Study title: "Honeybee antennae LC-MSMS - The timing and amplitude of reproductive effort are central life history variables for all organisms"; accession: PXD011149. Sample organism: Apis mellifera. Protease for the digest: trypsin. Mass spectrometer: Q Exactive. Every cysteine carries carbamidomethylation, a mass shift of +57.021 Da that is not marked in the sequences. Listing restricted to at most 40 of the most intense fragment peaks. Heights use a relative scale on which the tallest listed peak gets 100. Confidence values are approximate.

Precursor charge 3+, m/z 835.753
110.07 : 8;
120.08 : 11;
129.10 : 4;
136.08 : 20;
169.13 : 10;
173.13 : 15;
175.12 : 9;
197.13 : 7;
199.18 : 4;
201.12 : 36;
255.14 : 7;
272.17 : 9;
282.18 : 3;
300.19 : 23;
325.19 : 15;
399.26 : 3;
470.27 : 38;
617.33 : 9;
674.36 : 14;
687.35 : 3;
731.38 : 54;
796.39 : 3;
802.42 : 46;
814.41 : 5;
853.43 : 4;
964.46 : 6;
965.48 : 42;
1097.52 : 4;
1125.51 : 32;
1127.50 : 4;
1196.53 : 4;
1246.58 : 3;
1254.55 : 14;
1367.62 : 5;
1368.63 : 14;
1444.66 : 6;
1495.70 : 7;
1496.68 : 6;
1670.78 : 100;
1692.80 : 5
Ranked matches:
1. SLVVTEGQPVQLECYAGGFPTPR, probability 99%
Elemental formula: C111H173N29O35S
Source protein: Lachesin isoform X1 (414035, A0A7M7R7G1)
Observed mass: 2504.237 Da
Order taken from the database: S1-L2, T5-V10, P20-T21
Assignments:
110.07 : 8 <unassigned>;
120.08 : 11 <F immonium>;
129.10 : 4 <unassigned>;
136.08 : 20 <Y immonium>;
169.13 : 10 <int. PV-CO>;
173.13 : 15 <a(2)>;
175.12 : 9 <y(1)>;
197.13 : 7 <int. PV>;
199.18 : 4 <unassigned>;
201.12 : 36 <b(2)>;
255.14 : 7 <y(2)-NH3>;
272.17 : 9 <y(2)>;
282.18 : 3 <b(3)-H2O>;
300.19 : 23 <b(3)>;
325.19 : 15 <int. QPV>;
399.26 : 3 <b(4)>;
470.27 : 38 <y(4)>;
617.33 : 9 <y(5)>;
674.36 : 14 <y(6)>;
687.35 : 3 <unassigned>;
731.38 : 54 <y(7)>;
796.39 : 3 <unassigned>;
802.42 : 46 <y(8)>;
814.41 : 5 <unassigned>;
853.43 : 4 <unassigned>;
964.46 : 6 <unassigned>;
965.48 : 42 <y(9)>;
1097.52 : 4 <unassigned>;
1125.51 : 32 <y(10)>;
1127.50 : 4 <unassigned>;
1196.53 : 4 <unassigned>;
1246.58 : 3 <unassigned>;
1254.55 : 14 <y(11)>;
1367.62 : 5 <y(12)>;
1368.63 : 14 <unassigned>;
1444.66 : 6 <unassigned>;
1495.70 : 7 <y(13)>;
1496.68 : 6 <unassigned>;
1670.78 : 100 <unassigned>;
1692.80 : 5 <unassigned>